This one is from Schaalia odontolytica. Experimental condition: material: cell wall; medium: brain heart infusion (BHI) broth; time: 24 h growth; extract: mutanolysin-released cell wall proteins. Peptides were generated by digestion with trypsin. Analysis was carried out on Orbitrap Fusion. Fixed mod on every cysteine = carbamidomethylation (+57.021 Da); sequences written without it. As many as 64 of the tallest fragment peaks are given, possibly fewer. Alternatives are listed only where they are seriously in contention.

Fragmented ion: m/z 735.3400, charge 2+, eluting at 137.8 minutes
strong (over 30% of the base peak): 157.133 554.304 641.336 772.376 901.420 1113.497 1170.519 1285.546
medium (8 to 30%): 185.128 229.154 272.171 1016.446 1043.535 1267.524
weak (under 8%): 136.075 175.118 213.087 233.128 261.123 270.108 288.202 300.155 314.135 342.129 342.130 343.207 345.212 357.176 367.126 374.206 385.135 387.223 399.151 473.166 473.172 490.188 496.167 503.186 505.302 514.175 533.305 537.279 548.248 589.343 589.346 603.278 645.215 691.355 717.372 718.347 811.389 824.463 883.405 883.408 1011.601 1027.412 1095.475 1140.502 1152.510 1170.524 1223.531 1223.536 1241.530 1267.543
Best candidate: AIDGPDEMSPNAPR
Confidence: very high
Formula: C60H96N18O23S
Bond coverage: 11 of 13
Peaks accounted for:
y1	175.118
y2	272.171
y3	343.207
y5	554.304
y6	641.336
y7	772.376
y8	901.420
y9	1016.446
y10	1113.497
y11	1170.519
y12	1285.546
b2	185.128
b3	300.155
b4	357.176
y5-NH3	537.279
y8-H2O	883.408
y10-H2O++	548.248
y11-H2O	1152.510
y12-H2O	1267.543
a2	157.133
internal-PD	213.087
internal-DGP	270.108
internal-PDE	342.129
internal-DGPD	385.135
internal-GPDE	399.151
internal-PDEM	473.172